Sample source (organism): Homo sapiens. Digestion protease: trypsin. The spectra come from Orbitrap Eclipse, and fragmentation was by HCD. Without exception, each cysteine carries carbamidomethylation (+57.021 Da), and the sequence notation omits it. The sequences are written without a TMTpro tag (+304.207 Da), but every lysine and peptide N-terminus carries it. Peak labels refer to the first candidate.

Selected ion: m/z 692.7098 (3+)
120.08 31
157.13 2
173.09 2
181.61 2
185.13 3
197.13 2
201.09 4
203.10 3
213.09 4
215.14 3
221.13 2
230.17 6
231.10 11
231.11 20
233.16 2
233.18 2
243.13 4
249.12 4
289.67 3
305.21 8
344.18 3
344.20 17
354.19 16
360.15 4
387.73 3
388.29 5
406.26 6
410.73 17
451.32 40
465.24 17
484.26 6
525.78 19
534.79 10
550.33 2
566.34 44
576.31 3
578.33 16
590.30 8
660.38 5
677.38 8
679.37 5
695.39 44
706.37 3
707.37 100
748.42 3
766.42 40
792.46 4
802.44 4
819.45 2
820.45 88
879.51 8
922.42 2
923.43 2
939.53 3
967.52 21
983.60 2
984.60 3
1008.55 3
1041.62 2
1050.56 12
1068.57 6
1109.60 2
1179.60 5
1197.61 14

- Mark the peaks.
  707.37 -> b3; 820.45 -> b4; 566.34 -> y2; 695.39 -> y3; 766.42 -> y4; 451.32 -> y1; 120.08 -> imm. F; 967.52 -> b5; 231.11 -> internal-FT-H2O; 465.24 -> b1; 578.33 -> b2; 1197.61 -> b7; 1050.56 -> b6-H2O; 231.10 -> internal-TE; 677.38 -> y3-H2O; 879.51 -> y5; 305.21 -> intact tag; 1068.57 -> b6; 1179.60 -> b7-H2O; 679.37 -> a3; 249.12 -> internal-FT; 243.13 -> internal-LE; 792.46 -> a4; 213.09 -> internal-TE-H2O; 802.44 -> b4-H2O; 201.09 -> internal-AE; 939.53 -> a5; 748.42 -> y4-H2O; 185.13 -> internal-LA; 215.14 -> internal-LE-CO; 344.18 -> internal-TEL; 1008.55 -> y6; 203.10 -> internal-TE-CO; 173.09 -> internal-AE-CO; 550.33 -> a2; 157.13 -> internal-LA-CO; 1109.60 -> y7; 221.13 -> internal-FT-CO

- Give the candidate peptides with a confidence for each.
  CLELFTELAEDK, 99%

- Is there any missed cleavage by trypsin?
  No, none.

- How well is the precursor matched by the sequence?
  theoretical_mz=692.7108; error=-1.5 ppm.

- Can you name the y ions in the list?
  y1, y2, y3, y4, y5, y6 and y7.

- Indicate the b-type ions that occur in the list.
  b1, b2, b3, b4, b5, b6 and b7.